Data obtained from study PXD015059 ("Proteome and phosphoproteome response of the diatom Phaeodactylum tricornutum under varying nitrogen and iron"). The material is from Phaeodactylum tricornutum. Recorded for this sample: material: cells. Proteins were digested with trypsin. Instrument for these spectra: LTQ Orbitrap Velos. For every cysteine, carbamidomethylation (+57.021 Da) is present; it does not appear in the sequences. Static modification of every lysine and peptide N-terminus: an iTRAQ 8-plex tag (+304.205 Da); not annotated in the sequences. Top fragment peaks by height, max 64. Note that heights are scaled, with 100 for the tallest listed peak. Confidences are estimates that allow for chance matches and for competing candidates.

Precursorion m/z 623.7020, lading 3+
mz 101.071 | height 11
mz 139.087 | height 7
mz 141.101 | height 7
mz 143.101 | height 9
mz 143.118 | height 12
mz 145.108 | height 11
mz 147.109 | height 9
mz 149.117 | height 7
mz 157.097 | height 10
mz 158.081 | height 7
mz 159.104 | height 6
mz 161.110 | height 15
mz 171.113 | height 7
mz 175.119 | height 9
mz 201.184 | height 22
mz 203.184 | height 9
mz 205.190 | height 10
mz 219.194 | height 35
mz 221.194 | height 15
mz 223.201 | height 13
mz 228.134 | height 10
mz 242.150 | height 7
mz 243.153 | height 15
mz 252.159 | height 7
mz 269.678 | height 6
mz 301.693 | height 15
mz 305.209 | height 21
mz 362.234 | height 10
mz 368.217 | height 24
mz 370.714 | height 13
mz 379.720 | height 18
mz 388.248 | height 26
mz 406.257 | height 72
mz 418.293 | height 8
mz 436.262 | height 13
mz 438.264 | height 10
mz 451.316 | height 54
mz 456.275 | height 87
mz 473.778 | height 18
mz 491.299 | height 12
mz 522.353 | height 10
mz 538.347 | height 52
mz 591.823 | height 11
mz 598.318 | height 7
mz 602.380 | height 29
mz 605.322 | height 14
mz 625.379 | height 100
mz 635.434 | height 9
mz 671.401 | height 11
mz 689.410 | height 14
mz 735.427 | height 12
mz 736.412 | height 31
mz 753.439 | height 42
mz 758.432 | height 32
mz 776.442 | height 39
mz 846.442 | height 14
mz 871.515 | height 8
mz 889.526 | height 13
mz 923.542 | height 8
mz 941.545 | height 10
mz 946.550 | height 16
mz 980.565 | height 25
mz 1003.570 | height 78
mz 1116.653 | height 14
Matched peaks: 451.316 -> y1 | 538.347 -> y2 | 269.678 -> y2^2 | 625.379 -> y3 | 753.439 -> y4 | 923.542 -> y6 | 980.565 -> y7 | 406.257 -> b1 | 602.380 -> b3 | 689.410 -> b4 | 776.442 -> b5 | 889.526 -> b6 | 946.550 -> b7 | 1003.570 -> b8 | 1116.653 -> b9 | 735.427 -> y4-H2O | 736.412 -> y4-NH3 | 368.217 -> y4-H2O^2 | 671.401 -> b4-H2O | 758.432 -> b5-H2O | 871.515 -> b6-H2O | 143.118 -> int LG-CO | 171.113 -> int LG | 228.134 -> int LGG | 242.150 -> int LQ | 101.071 -> Q immonium | 305.209 -> intact tag
Candidate sequences:
#1 TPVSSLGGLQSSK | 0.99
Modifications: only the fixed ones | Error: +0.7 ppm | Intensity explained: 59% | Backbone bonds with an ion: 11 of 12 | Protein's organism: Phaeodactylum tricornutum | Observed mass: 1868.084 Da